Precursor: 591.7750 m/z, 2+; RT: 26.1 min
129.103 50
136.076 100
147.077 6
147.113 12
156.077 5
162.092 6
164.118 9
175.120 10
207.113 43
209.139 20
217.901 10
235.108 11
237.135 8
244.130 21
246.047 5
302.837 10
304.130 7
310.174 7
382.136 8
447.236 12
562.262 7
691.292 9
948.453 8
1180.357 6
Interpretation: YASAVEDHYK
Probability: 99%
Theoretical neutral mass: 1181.5353 Da
Precursor error: +0.1 ppm
Explained intensity: 68%
Bond coverage: 5 of 9
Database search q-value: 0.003
Residues the ladder does not order: Y1-A2, S3-E6
Identified fragments:
147.11 → y1
310.17 → y2
447.24 → y3
562.26 → y4
948.45 → y8
235.11 → b2
129.10 → y1-H2O
304.13 → b3-H2O
207.11 → a2
382.14 → internal EDH
136.08 → immonium Y

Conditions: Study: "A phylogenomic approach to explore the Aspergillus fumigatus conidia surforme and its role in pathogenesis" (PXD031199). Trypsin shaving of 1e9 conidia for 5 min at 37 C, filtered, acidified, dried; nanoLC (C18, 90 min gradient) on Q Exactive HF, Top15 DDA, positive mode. The sample: material: conidial surface peptides (trypsin shaving); medium: potato dextrose agar. Enzyme used for proteolysis: trypsin. Which instrument? Q Exactive HF.